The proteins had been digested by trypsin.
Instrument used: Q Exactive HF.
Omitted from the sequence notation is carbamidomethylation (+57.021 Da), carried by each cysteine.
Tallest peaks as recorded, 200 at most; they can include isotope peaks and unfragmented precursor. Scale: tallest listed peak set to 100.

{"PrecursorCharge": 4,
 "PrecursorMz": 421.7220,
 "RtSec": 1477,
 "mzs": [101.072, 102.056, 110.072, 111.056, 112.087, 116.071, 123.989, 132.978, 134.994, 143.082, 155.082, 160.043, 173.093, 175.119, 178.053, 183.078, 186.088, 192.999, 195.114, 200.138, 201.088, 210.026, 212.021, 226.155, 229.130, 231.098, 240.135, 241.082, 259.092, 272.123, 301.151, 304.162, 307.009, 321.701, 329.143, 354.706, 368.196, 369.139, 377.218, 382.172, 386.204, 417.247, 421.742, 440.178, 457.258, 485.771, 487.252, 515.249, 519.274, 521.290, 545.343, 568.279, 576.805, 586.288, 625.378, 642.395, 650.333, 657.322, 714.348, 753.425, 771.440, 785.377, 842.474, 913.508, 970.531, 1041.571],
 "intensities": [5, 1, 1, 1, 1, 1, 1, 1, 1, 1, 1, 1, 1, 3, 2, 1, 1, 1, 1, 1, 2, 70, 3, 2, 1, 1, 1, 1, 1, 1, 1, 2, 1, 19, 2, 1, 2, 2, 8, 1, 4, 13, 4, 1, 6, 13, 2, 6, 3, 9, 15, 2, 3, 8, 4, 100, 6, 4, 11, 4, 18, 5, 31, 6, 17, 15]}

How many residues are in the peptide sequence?
Peptide length = 17 residues.

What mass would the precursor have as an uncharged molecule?
First m/z − 1.00728, then × 4: 1682.859 Da.

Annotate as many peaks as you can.
175.119 y1 +R, 304.162 y2 +E, 417.247 y3 +L, 545.343 y4 +K, 642.395 y5 +P, 321.701 y5 2+, 771.440 y6 +E, 842.474 y7 +A, 913.508 y8 +A, 457.258 y8 2+, 970.531 y9 +G, 485.771 y9 2+, 1041.571 y10 +A, 521.290 y10 2+, 650.333 y12 2+ +EE, 519.274 y15 3+ +GAK, 186.088 b3 +GAG, 714.348 b8, 753.425 y6-H2O, 377.218 y6-H2O 2+, 576.805 y11-H2O 2+, 111.056 b2-H2O, 368.196 b5-NH3, 101.072 a2, 143.082 internal-AA, 173.093 internal-EA-CO, 183.078 internal-EA-H2O, 200.138 internal-AK, 201.088 internal-EA, 226.155 internal-PK, 231.098 internal-EE-CO, 241.082 internal-EE-H2O, 259.092 internal-EE, 272.123 internal-AAE, 386.204 internal-GAKE, 102.056 immonium E, 112.087 immonium R-NH3

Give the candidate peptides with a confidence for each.
GAGAKEEAGAAEPKLER (0.99)

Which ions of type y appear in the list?
y1, y2, y3, y4, y5, y6, y7, y8, y9, y10, y12 and y15.

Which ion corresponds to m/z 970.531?
Assignment for m/z 970.531: y9, i.e. the last 9 residues (GAAEPKLER), charge 1+.